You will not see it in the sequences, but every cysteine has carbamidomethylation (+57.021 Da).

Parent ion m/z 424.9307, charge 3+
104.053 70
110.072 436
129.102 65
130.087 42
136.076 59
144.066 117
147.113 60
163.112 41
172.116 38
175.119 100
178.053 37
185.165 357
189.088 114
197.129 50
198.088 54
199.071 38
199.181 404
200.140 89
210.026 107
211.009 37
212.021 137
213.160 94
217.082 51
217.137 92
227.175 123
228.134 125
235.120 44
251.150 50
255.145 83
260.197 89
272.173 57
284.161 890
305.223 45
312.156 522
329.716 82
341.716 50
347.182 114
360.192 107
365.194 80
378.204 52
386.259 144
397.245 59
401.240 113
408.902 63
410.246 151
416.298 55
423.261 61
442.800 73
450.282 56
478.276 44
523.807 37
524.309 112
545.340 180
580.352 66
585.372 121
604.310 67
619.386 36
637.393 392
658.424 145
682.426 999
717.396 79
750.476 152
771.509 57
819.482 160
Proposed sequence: LLNIHPSLLPR (confident, 99%)
Modified residues: none; Chemical formula: C59H101N17O14; Bonds covered: 7 of 10; Precursor neutral mass: 1271.770 Da; Residues whose order the peaks leave open: N3-I4, S7-L9
Labelled peaks: 682.426 -> y6 | 110.072 -> imm. H | 199.181 -> a2 | 819.482 -> y7 | 410.246 -> y7(2+) | 227.175 -> b2 | 585.372 -> y5 | 401.240 -> y7-H2O(2+) | 175.119 -> y1 | 255.145 -> y2-NH3 | 365.194 -> int NIH | 580.352 -> y10(2+) | 272.173 -> y2 | 341.716 -> y6(2+) | 478.276 -> int LNIH | 523.807 -> y9(2+)

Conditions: Digested with trypsin. How were the spectra acquired? On Q Exactive, using HCD.